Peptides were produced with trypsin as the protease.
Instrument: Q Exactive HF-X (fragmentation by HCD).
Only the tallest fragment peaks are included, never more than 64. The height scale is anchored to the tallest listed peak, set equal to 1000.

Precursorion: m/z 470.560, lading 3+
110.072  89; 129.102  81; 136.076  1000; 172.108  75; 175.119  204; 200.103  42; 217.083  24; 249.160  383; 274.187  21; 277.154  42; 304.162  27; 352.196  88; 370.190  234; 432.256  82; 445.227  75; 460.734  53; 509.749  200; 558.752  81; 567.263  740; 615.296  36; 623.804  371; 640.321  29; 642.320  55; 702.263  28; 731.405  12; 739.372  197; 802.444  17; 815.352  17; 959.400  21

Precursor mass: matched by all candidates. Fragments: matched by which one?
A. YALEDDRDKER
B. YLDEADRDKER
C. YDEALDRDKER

B. How many b and y ions does each candidate match? 5 for A, 9 for B and 5 for C.

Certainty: 0.99
Annotation: 136.076 -> Imm-Y, 175.119 -> y1, 249.160 -> a2, 277.154 -> b2, 304.162 -> y2, 352.196 -> y5^2+, 432.256 -> y3, 445.227 -> y7^2+, 509.749 -> y8^2+, 558.752 -> y9-NH3^2+, 567.263 -> y9^2+, 615.296 -> y10-NH3^2+, 623.804 -> y10^2+